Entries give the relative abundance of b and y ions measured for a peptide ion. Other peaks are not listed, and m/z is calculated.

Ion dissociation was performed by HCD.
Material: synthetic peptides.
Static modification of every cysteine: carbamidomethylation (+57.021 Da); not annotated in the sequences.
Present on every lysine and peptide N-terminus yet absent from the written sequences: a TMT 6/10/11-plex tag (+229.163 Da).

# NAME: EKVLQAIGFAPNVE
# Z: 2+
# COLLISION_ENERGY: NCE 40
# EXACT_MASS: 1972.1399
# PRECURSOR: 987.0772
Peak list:
peak(148.060, 7) = y1
peak(247.129, 11) = y2
peak(359.213, 11) = b1
peak(361.172, 6) = y3
peak(458.225, 34) = y4
peak(529.262, 4) = y5
peak(620.905, 43) = b7^2
peak(649.416, 100) = b8^2
peak(716.471, 29) = b2
peak(722.950, 16) = b9^2
peak(758.469, 6) = b10^2
peak(815.539, 24) = b3
peak(928.623, 20) = b4
peak(1056.682, 33) = b5
peak(1127.719, 23) = b6
peak(1240.803, 9) = b7
peak(1297.824, 10) = b8
peak(1444.893, 3) = b9

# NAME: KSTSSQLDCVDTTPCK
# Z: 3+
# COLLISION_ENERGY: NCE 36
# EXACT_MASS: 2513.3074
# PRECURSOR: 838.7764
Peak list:
peak(294.218, 1) = b1^2
peak(317.183, 20) = y3^2
peak(337.734, 1) = b2^2
peak(367.707, 2) = y4^2
peak(376.276, 26) = y1
peak(388.258, 3) = b3^2
peak(431.774, 4) = b4^2
peak(475.290, 6) = b5^2
peak(536.306, 16) = y2
peak(539.319, 41) = b6^2
peak(587.428, 5) = b1
peak(595.861, 17) = b7^2
peak(633.359, 100) = y3
peak(653.374, 75) = b8^2
peak(674.460, 1) = b2
peak(733.390, 31) = b9^2
peak(734.407, 28) = y4
peak(775.508, 2) = b3
peak(782.924, 8) = b10^2
peak(835.455, 22) = y5
peak(840.437, 34) = b11^2
peak(862.540, 3) = b4
peak(890.961, 5) = b12^2
peak(941.485, 3) = b13^2
peak(949.572, 4) = b5
peak(950.481, 29) = y6
peak(1049.550, 7) = y7
peak(1077.630, 11) = b6
peak(1190.714, 3) = b7
peak(1209.581, 7) = y8
peak(1305.741, 12) = b8
peak(1324.607, 4) = y9
peak(1465.772, 3) = b9

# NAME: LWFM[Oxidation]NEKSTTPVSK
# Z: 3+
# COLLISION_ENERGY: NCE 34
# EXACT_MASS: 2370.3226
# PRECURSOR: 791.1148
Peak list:
peak(330.218, 5) = y4^2
peak(343.254, 90) = b1
peak(376.276, 25) = y1
peak(380.742, 1) = y5^2
peak(463.308, 33) = y2
peak(529.334, 35) = b2
peak(562.376, 6) = y3
peak(653.411, 32) = y8^2
peak(659.429, 100) = y4
peak(676.402, 16) = b3
peak(712.394, 7) = b7^2
peak(717.932, 6) = y9^2
peak(755.910, 6) = b8^2
peak(760.477, 28) = y5
peak(774.953, 30) = y10^2
peak(806.434, 7) = b9^2
peak(823.437, 1) = b4
peak(848.471, 5) = y11^2
peak(856.958, 12) = b10^2
peak(861.524, 10) = y6
peak(905.484, 2) = b11^2
peak(922.005, 5) = y12^2
peak(937.480, 2) = b5
peak(948.556, 12) = y7
peak(955.018, 2) = b12^2
peak(998.534, 2) = b13^2
peak(1015.045, 9) = y13^2

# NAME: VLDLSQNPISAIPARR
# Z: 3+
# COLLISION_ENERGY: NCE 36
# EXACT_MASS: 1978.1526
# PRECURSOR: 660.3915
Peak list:
peak(175.119, 48) = y1
peak(250.159, 17) = y4^2
peak(306.701, 4) = y5^2
peak(329.239, 21) = b1
peak(331.220, 1) = y2
peak(342.219, 4) = y6^2
peak(385.735, 8) = y7^2
peak(402.257, 1) = y3
peak(442.323, 13) = b2
peak(490.804, 54) = y9^2
peak(499.310, 52) = y4
peak(547.825, 13) = y10^2
peak(557.350, 90) = b3
peak(611.854, 3) = y11^2
peak(612.394, 11) = y5
peak(655.370, 11) = y12^2
peak(670.434, 64) = b4
peak(683.431, 15) = y6
peak(711.912, 54) = y13^2
peak(757.466, 48) = b5
peak(769.426, 7) = y14^2
peak(770.463, 61) = y7
peak(825.968, 19) = y15^2
peak(883.547, 12) = y8
peak(885.524, 49) = b6
peak(903.028, 17) = b15^2
peak(980.600, 29) = y9
peak(999.567, 100) = b7
peak(1094.643, 6) = y10
peak(1096.620, 1) = b8
peak(1209.704, 2) = b9
peak(1222.702, 1) = y11
peak(1296.736, 2) = b10
peak(1367.773, 1) = b11
peak(1480.857, 2) = b12

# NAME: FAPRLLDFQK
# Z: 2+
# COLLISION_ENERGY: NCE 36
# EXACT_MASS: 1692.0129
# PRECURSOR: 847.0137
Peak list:
peak(376.276, 44) = y1
peak(377.239, 21) = b1
peak(448.276, 26) = b2
peak(504.334, 8) = y2
peak(521.816, 8) = b7^2
peak(595.350, 4) = b8^2
peak(623.379, 13) = y8^2
peak(651.403, 81) = y3
peak(658.898, 7) = y9^2
peak(701.430, 8) = b4
peak(766.430, 12) = y4
peak(814.514, 5) = b5
peak(879.514, 8) = y5
peak(927.598, 6) = b6
peak(992.598, 7) = y6
peak(1042.625, 100) = b7
peak(1189.693, 5) = b8
peak(1245.752, 8) = y8
peak(1316.789, 4) = y9
peak(1317.752, 12) = b9

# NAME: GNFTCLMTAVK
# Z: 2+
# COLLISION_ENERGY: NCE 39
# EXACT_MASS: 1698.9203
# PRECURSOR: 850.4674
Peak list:
peak(287.192, 22) = b1
peak(376.276, 100) = y1
peak(401.235, 39) = b2
peak(475.344, 40) = y2
peak(546.381, 35) = y3
peak(548.303, 31) = b3
peak(647.429, 36) = y4
peak(649.351, 27) = b4
peak(650.354, 9) = y9^2
peak(778.469, 27) = y5
peak(809.381, 46) = b5
peak(891.553, 11) = y6
peak(922.465, 34) = b6
peak(1051.584, 9) = y7
peak(1053.506, 24) = b7
peak(1152.632, 8) = y8
peak(1154.554, 18) = b8
peak(1225.591, 14) = b9
peak(1324.659, 10) = b10

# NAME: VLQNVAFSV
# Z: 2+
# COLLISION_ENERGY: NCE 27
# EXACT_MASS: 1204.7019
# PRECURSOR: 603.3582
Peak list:
peak(118.086, 4) = y1
peak(205.118, 49) = y2
peak(329.239, 2) = b1
peak(352.187, 16) = y3
peak(423.224, 3) = y4
peak(442.323, 5) = b2
peak(522.292, 1) = y5
peak(570.381, 8) = b3
peak(684.424, 44) = b4
peak(783.493, 37) = b5
peak(854.530, 100) = b6
peak(1001.598, 30) = b7
peak(1088.630, 2) = b8

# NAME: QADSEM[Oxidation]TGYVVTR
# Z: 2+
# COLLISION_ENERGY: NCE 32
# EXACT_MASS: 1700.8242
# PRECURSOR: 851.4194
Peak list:
peak(175.119, 35) = y1
peak(276.167, 8) = y2
peak(358.229, 55) = b1
peak(375.235, 7) = y3
peak(429.266, 20) = b2
peak(474.303, 5) = y4
peak(544.293, 100) = b3
peak(631.325, 9) = b4
peak(637.367, 3) = y5
peak(694.388, 29) = y6
peak(760.367, 24) = b5
peak(795.436, 11) = y7
peak(907.403, 5) = b6
peak(942.471, 4) = y8
peak(1065.472, 9) = b8
peak(1158.546, 20) = y10
peak(1228.535, 10) = b9
peak(1273.573, 6) = y11
peak(1327.604, 7) = b10
peak(1344.610, 11) = y12
peak(1426.672, 3) = b11
peak(1527.720, 4) = b12

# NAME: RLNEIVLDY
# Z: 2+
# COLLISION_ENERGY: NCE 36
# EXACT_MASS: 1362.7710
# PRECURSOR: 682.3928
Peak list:
peak(182.081, 15) = y1
peak(297.108, 19) = y2
peak(371.724, 100) = b4^2
peak(386.271, 4) = b1
peak(410.192, 2) = y3
peak(428.266, 77) = b5^2
peak(477.800, 81) = b6^2
peak(499.355, 1) = b2
peak(534.342, 23) = b7^2
peak(591.856, 82) = b8^2
peak(613.398, 3) = b3
peak(742.441, 36) = b4
peak(855.525, 35) = b5
peak(954.593, 30) = b6
peak(1067.677, 5) = b7
peak(1182.704, 8) = b8

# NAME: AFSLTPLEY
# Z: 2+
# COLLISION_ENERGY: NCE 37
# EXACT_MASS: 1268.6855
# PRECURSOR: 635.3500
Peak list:
peak(182.081, 15) = y1
peak(301.207, 10) = b1
peak(311.124, 3) = y2
peak(424.208, 1) = y3
peak(448.276, 13) = b2
peak(521.261, 6) = y4
peak(535.308, 50) = b3
peak(648.392, 63) = b4
peak(749.440, 100) = b5
peak(846.492, 2) = b6
peak(959.576, 9) = b7
peak(1088.619, 3) = b8

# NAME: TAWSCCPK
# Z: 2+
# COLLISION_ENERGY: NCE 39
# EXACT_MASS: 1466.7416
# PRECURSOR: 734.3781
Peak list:
peak(331.218, 49) = b1
peak(376.276, 25) = y1
peak(402.255, 61) = b2
peak(473.328, 100) = y2
peak(588.334, 28) = b3
peak(633.359, 20) = y3
peak(675.366, 16) = b4
peak(793.390, 17) = y4
peak(835.397, 12) = b5
peak(880.422, 28) = y5
peak(995.428, 8) = b6
peak(1066.501, 9) = y6
peak(1137.538, 7) = y7

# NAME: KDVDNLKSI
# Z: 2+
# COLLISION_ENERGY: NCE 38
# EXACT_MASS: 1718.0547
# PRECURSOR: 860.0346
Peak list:
peak(458.779, 7) = b4^2
peak(515.800, 4) = b5^2
peak(576.392, 23) = y3
peak(587.428, 21) = b1
peak(689.476, 9) = y4
peak(702.455, 41) = b2
peak(750.971, 51) = b7^2
peak(794.487, 14) = b8^2
peak(801.523, 8) = b3
peak(803.519, 100) = y5
peak(916.550, 64) = b4
peak(918.546, 8) = y6
peak(1017.614, 16) = y7
peak(1030.593, 19) = b5
peak(1132.641, 11) = y8
peak(1143.677, 12) = b6

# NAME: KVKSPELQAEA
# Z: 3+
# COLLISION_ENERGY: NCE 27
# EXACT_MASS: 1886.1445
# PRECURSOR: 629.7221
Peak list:
peak(219.098, 12) = y2
peak(290.135, 12) = y3
peak(343.752, 4) = b2^2
peak(522.381, 15) = b3^2
peak(565.897, 23) = b4^2
peak(678.945, 35) = b6^2
peak(735.487, 38) = b7^2
peak(799.516, 100) = b8^2
peak(835.034, 58) = b9^2
peak(899.556, 8) = b10^2